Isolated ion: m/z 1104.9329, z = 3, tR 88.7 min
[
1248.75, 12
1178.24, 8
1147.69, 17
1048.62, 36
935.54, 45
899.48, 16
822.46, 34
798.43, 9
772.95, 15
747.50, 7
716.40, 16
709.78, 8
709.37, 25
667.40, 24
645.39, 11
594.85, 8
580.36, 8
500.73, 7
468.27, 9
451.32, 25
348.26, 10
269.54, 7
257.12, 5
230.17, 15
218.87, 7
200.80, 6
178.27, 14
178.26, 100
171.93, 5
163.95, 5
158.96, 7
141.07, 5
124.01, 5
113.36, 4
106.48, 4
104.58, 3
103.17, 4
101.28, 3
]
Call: [TMTpro]-TTSDLLLVM[Oxidation]SNLYSLNAGSLTMSEK[TMTpro]
Match probability: 0.90
Lower-ranked matches: none close
Modified residues: a TMTpro tag on the N-terminus, oxidation on M9 and a TMTpro tag on K25 | Formula: C131[13C]14H244N30[15N]4O48S2 | Mass error: +8.4 ppm | Intensity explained: 44% | Cleavages seen: 10 of 24 | Taxon: Mus musculus | Neutral mass: 3311.777 Da | Residues whose order the peaks leave open: T1-D4, M9-L20
Peak annotations:
935.54 b6
1048.62 b7
822.46 b5
709.37 b4
451.32 y1
667.40 y3
1147.69 b8
899.48 y5
798.43 y4
580.36 y2

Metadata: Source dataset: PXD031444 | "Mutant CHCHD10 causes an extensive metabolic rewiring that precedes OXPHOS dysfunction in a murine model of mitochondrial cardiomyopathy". Biological source: Mus musculus. Experimental condition: material: heart. Digestion protease: trypsin. Fragmentation by HCD; spectra measured on Orbitrap Fusion Lumos.